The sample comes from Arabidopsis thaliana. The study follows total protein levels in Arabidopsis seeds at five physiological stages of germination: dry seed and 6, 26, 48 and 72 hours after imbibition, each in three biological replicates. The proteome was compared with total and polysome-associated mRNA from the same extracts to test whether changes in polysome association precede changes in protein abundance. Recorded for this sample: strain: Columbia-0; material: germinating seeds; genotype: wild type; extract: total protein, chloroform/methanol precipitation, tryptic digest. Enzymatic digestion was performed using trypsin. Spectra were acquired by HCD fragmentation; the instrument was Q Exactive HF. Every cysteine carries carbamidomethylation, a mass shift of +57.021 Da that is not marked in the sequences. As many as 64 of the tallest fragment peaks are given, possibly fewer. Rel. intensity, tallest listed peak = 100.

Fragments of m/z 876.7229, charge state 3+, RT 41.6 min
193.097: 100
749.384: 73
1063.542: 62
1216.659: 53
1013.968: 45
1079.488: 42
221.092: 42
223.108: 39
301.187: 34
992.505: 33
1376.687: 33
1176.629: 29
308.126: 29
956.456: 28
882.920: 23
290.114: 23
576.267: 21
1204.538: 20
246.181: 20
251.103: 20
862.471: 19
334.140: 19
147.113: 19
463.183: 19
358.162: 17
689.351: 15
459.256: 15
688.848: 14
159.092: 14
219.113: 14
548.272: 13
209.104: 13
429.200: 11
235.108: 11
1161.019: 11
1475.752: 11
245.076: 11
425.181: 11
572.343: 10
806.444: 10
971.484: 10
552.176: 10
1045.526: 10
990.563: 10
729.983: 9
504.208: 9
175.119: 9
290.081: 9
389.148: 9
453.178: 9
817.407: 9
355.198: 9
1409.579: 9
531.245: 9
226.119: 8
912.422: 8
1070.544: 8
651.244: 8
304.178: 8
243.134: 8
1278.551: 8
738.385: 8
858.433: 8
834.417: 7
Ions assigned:
m/z 147.113: y1 +K
m/z 246.181: y2 +V
m/z 749.384: y6
m/z 862.471: y7 +L
m/z 990.563: y8 +K
m/z 1216.659: y10 +PE
m/z 1376.687: y11 +C
m/z 688.848: y11++
m/z 1475.752: y12 +V
m/z 738.385: y12++
m/z 882.920: y14++ +CE
m/z 956.456: y15++ +F
m/z 1013.968: y16++ +D
m/z 1079.488: y17++ +M
m/z 1161.019: y18++ +Y
m/z 1204.538: y19++ +S
m/z 221.092: b2 +GY
m/z 308.126: b3 +S
m/z 290.114: b3-H2O
m/z 453.178: b4-H2O
m/z 193.097: a2
m/z 223.108: internal-YS-CO
m/z 251.103: internal-YS
m/z 290.081: internal-CE
m/z 355.198: internal-PEK
m/z 389.148: internal-CEV
m/z 504.208: internal-PNYE
m/z 552.176: internal-DFCE
m/z 689.351: y11++ M+1
Suggested sequence: GYSYMDFCEVCPEKLPNYEVK
Match confidence: secure, 99%
Alternatives: none
Modifications: only the fixed ones | Formula: C117H170N26O37S3 | Monoisotopic mass: 2627.1382 Da | Intensity explained: 60% | Backbone bonds with an ion: 14 of 20 | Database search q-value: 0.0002 | Residues the ladder does not order: G1-Y2, C8-E9, P12-E13, P16-E19